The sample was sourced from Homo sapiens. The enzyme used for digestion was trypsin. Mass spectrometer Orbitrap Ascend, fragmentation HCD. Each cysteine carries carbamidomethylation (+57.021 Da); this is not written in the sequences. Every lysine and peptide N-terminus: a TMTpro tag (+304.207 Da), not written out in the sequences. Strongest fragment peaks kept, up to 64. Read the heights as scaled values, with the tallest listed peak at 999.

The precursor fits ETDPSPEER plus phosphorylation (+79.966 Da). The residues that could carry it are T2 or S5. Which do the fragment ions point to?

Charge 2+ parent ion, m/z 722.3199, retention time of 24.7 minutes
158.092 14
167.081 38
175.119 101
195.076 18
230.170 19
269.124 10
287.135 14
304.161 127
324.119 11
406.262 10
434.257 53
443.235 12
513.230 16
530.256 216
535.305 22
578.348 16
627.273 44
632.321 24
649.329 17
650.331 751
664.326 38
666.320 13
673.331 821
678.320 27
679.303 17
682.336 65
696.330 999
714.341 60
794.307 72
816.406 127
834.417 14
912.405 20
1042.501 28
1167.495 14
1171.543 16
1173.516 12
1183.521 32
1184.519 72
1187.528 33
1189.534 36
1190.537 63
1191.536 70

Agreement with b2 at 535.305, b3 at 650.331 and y6 at 794.307 is found for S5 but not for T2. Modified at S5: ETDPS[Phospho]PEER.

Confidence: confident, 99%
Interpreted peaks:
y1-NH3: 158.09
y1: 175.12
y2-NH3: 287.14
y2: 304.16
a1: 406.26
b1: 434.26
y4-NH3: 513.23
y4: 530.26
b2: 535.31
b3-H2O: 632.32
b3: 650.33
parent-H3PO4²⁺: 673.33
y6-H3PO4: 696.33
y6: 794.31
b5-H3PO4: 816.41
y8-H3PO4: 912.41
b7-H3PO4: 1042.50
b8-H3PO4: 1171.54